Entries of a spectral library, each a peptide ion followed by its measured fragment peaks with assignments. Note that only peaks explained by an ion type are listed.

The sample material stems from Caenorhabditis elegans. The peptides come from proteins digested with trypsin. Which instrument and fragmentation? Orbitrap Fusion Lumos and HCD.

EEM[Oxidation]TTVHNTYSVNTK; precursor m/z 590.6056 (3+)
110.071 → 26 "imm H"
129.102 → 20 "y1-H2O"
136.076 → 24 "imm Y"
237.137 → 29 "VH internal"
241.083 → 32 "b2-H2O"
248.163 → 38 "y2"
362.206 → 48 "y3"
388.120 → 100 "b3-H2O"
532.268 → 92 "y9^2+"
548.307 → 72 "y5"
581.803 → 36 "y10^2+"
632.325 → 38 "y11^2+"
674.341 → 51 "y12-NH3^2+"
682.848 → 77 "y12^2+"
711.370 → 56 "y6"
812.427 → 31 "y7"
926.471 → 47 "y8"
Estimated probability: 0.99